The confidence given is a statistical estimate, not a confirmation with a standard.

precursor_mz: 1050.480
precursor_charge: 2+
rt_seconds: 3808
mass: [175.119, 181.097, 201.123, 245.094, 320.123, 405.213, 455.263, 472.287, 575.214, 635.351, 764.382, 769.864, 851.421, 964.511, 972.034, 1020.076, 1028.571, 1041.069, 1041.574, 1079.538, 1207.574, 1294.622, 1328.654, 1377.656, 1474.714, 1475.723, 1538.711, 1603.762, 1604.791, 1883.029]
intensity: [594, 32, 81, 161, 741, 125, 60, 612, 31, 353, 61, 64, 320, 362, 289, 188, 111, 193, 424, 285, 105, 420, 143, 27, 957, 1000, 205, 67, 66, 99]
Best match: FGDIEPM(+15.99)SQDLSEYPISR [0.99]
PTMs: oxidation on M7
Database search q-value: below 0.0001
Measured neutral mass: 2098.945 Da
Fragment matches:
ion	m/z
y(1)	175.119
internal-LS	201.123
internal-PM(+15.99)	245.094
b(3)	320.123
y(4)-NH3	455.263
y(4)	472.287
internal-PM(+15.99)SQD	575.214
y(5)	635.351
y(6)	764.382
y(13)^2+	769.864
y(7)	851.421
y(8)	964.511
y(9)	1079.538
y(10)	1207.574
y(11)	1294.622
y(12)-CH4SO	1377.656
y(13)-CH4SO	1474.714
y(13)-CH4SO M+1	1475.723
y(13)	1538.711
y(14)-CH4SO	1603.762

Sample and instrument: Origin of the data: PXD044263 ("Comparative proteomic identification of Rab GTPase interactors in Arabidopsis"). The biological material was derived from Arabidopsis thaliana. Liquid-grown seedling roots treated with NAA; DTSSP crosslinking, microsome solubilisation in CHAPS, anti-GFP magnetic bead co-IP; short SDS-PAGE, in-gel trypsin digestion; C18 nanoLC 60 min gradient, Q Exactive HF, top-12 HCD. Recorded for this sample: strain: Col-0; material: roots; treatment: naphthyl acetic acid; dose: 5 µM; time: 3 days after treatment (17 days growth); medium: 0.3x Murashige and Skoog, 1% sucrose, liquid; extract: anti-GFP co-immunoprecipitation of crosslinked microsomes. Proteins were cut into peptides with trypsin.